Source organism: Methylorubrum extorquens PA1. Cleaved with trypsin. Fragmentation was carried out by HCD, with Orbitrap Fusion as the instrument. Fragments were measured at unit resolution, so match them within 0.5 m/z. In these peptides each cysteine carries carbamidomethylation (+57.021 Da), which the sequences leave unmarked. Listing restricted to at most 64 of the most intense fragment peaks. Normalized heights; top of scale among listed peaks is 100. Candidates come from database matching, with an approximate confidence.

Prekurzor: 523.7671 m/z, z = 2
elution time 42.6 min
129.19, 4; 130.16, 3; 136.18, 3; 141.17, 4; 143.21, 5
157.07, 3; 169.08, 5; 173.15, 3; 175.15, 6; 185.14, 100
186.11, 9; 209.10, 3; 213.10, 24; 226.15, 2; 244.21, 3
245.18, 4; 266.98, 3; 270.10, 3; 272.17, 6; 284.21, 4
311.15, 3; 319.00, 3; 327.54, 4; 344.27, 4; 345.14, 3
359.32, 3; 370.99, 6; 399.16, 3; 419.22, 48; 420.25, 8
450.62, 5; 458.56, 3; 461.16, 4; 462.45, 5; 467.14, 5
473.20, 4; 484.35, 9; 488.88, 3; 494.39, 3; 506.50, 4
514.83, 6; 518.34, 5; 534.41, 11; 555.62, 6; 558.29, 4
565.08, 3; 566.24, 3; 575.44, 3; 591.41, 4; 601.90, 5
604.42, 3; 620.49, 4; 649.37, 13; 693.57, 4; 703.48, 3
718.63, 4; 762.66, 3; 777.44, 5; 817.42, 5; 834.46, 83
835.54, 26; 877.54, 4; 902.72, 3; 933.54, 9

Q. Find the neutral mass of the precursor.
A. Taking the proton mass 1.00728 off the m/z and then multiplying by 2 gives 1045.520 Da.

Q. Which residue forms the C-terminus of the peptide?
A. R (arginine).

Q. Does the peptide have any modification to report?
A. No.

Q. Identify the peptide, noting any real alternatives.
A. {"IVGQDDPFR": 0.99}

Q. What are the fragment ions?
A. 185.14 = a2, 834.46 = y7, 419.22 = y3, 835.54 = y7 iso1, 213.10 = b2, 649.37 = y5, 534.41 = y4, 933.54 = y8, 420.25 = y3 iso1, 175.15 = y1, 817.42 = y7-NH3, 777.44 = y6

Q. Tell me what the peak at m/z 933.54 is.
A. The peak at m/z 933.54 is the ion y8, which here means the last 8 residues (VGQDDPFR), charge 1+.

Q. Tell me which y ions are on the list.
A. y1, y3, y4, y5, y6, y7 and y8.